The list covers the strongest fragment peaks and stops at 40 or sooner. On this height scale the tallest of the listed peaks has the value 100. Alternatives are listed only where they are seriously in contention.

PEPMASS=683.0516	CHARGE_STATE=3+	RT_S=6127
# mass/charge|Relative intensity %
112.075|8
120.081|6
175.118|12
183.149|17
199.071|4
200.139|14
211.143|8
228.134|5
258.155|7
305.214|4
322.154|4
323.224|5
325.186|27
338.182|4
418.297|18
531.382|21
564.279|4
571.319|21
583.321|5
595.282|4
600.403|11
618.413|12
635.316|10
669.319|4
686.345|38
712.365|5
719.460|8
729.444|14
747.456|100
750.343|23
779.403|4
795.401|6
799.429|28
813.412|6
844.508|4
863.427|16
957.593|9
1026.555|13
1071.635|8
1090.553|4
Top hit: (+304.21)-LLSEPINIIDALEM(+15.99)R
Estimated confidence: 99%
Modifications: a TMTpro tag on the N-terminus and oxidation on M14; Elemental formula: C84[13C]7H156N20[15N]2O28S; Monoisotopic mass: 2046.1356 Da; Precursor mass error: -1.3 ppm; Bond coverage: 13 of 14; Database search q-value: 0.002; Protein match: Apolipoprotein B-100 (APOB, P04114); Protein's organism: Homo sapiens; Measured neutral mass: 2046.133 Da; Stretches of unproven order: L12-E13
Ions assigned: b4 (747.456) | y6-CH4SO (686.345) | y7-CH4SO (799.429) | int(PIN) (325.186) | y6 (750.343) | y5-CH4SO (571.319) | b2 (531.382) | b1 (418.297) | int(PI-CO) (183.149) | y7 (863.427) | b4-H2O (729.444) | int(IN-CO) (200.139) | y9-CH4SO (1026.555) | b3 (618.413) | y1 (175.118) | b3-H2O (600.403) | y5 (635.316) | b6 (957.593) | int(PI) (211.143) | b7 (1071.635) | a4 (719.460) | y2-CH4SO (258.155) | int(IN) (228.134) | whole tag (305.214) | y2 (322.154) | b5 (844.508) | y9 (1090.553) | y4 (564.279)

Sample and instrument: Species: Homo sapiens. The enzyme used for digestion was trypsin. Acquired on Orbitrap Exploris 480 with HCD.